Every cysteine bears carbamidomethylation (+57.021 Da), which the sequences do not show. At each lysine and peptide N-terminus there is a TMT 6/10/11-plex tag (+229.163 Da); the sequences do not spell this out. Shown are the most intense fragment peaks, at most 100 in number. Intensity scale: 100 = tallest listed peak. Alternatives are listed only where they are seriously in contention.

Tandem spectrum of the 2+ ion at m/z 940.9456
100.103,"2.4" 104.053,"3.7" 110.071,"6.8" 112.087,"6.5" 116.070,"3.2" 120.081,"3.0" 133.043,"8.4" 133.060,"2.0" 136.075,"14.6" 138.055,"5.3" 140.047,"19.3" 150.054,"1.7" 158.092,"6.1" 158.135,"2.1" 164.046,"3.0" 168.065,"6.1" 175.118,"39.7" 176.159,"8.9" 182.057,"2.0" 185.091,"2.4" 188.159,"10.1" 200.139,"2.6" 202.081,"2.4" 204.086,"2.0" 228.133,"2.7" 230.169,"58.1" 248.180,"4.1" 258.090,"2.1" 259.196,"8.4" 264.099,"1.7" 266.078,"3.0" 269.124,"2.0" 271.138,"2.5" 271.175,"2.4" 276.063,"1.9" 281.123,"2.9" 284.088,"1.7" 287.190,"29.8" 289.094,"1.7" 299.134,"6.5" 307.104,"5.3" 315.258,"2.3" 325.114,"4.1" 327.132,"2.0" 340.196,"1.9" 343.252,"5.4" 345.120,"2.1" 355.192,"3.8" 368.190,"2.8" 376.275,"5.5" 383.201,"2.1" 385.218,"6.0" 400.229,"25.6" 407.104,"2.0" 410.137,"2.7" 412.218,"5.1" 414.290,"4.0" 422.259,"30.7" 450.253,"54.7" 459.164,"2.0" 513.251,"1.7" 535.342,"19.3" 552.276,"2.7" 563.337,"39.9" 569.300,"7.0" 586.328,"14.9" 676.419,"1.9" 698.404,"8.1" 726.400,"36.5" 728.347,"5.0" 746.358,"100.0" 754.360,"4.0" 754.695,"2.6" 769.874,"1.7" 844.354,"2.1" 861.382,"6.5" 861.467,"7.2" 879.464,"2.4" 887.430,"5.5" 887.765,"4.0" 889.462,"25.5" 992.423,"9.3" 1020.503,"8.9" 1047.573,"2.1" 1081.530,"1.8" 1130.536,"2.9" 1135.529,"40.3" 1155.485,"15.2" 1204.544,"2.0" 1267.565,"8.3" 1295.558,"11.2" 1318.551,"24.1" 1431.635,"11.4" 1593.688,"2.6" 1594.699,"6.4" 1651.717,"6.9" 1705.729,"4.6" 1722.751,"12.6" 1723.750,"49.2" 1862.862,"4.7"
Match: GYIYYMDCPSNLR
Conf.: 0.99
Mass error: -1.8 ppm | Matched intensity: 73% | Backbone bonds with an ion: 10 of 12 | Stretches of unproven order: P9-N11
Fragment matches: 746.358 [y6], 230.169 [whole tag], 450.253 [b2], 1135.529 [b7], 563.337 [b3], 175.118 [y1], 726.400 [b4], 422.259 [a2], 287.190 [b1], 889.462 [b5], 1318.551 [y10], 535.342 [a3], 1155.485 [y9], 586.328 [y5], 136.075 [Imm-Y], 1431.635 [y11], 1295.558 [b8], 992.423 [y8], 1020.503 [b6], 133.043 [Imm-C(cam)], 259.196 [a1], 1267.565 [a8], 698.404 [a4], 861.467 [a5], 569.300 [y5-NH3], 861.382 [y7], 112.087 [Imm-R-NH3], 299.134 [int. PSN], 1594.699 [y12], 158.092 [y1-NH3], 385.218 [y3-NH3], 412.218 [int. PSNL], 728.347 [y6-H2O], 104.053 [Imm-M], 281.123 [int. PSN-H2O], 410.137 [int. YMD], 228.133 [int. NL], 1593.688 [b11], 200.139 [int. NL-CO], 185.091 [int. PS], 271.175 [y2-NH3], 202.081 [int. SN], 345.120 [int. CPS], 258.090 [int. CP], 844.354 [y7-NH3], 459.164 [int. CPSN], 407.104 [int. MDC], 327.132 [int. YY], 276.063 [int. DC]

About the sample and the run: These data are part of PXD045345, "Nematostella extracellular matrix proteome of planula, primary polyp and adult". The sample was prepared from Nematostella vectensis. Sample conditions: material: decellularized mesoglea (extracellular matrix). The enzyme used for digestion was trypsin. Measured on Q Exactive.